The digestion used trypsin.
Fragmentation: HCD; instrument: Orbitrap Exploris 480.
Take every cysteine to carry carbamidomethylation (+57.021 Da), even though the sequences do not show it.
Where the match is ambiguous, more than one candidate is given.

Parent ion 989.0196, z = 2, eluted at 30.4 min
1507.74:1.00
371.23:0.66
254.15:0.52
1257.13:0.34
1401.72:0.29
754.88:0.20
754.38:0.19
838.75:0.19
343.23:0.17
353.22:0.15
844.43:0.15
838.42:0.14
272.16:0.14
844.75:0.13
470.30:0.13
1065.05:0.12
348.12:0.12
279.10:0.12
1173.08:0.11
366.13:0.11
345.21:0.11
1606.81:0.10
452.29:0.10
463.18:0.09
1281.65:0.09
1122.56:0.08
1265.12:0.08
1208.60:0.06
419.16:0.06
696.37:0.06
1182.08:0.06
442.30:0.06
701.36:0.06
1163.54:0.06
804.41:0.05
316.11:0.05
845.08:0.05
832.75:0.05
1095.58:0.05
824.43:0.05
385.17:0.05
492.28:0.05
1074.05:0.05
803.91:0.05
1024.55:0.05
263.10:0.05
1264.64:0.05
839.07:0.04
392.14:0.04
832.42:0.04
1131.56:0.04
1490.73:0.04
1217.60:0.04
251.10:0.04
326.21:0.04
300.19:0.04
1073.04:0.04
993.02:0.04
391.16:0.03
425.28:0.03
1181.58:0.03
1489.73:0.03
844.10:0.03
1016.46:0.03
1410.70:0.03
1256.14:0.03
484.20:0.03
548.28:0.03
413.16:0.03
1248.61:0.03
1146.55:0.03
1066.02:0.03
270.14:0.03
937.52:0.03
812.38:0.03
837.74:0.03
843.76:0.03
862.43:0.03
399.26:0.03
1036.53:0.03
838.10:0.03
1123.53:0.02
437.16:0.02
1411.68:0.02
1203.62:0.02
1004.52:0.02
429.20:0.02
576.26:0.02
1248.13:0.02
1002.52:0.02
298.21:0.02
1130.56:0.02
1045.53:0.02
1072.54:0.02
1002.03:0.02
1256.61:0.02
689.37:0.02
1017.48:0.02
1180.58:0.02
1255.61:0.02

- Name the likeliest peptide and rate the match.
  ATVVVPEGEASIQGFFPTK, probability 99%

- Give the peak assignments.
  345.21 = y3 | 492.28 = y4 | 696.37 = y6 | 824.43 = y7 | 937.52 = y8 | 1024.55 = y9 | 1095.58 = y10 | 1410.70 = y13 | 1507.74 = y14 | 754.38 = y14++ | 1606.81 = y15 | 803.91 = y15++ | 272.16 = b3 | 371.23 = b4 | 470.30 = b5 | 1489.73 = y14-H2O | 254.15 = b3-H2O | 353.22 = b4-H2O | 452.29 = b5-H2O | 1264.64 = b13-NH3 | 343.23 = a4 | 442.30 = a5 | 298.21 = VVV internal | 300.19 = TVV internal | 316.11 = EGE internal | 399.26 = TVVV internal | 413.16 = PEGE internal | 484.20 = PEGEA internal | 754.88 = y14++ isotope | 804.41 = y15++ isotope | 1490.73 = y14-H2O isotope

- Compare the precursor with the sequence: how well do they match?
  By calculation the m/z is 989.0200, which means an error of -0.4 ppm.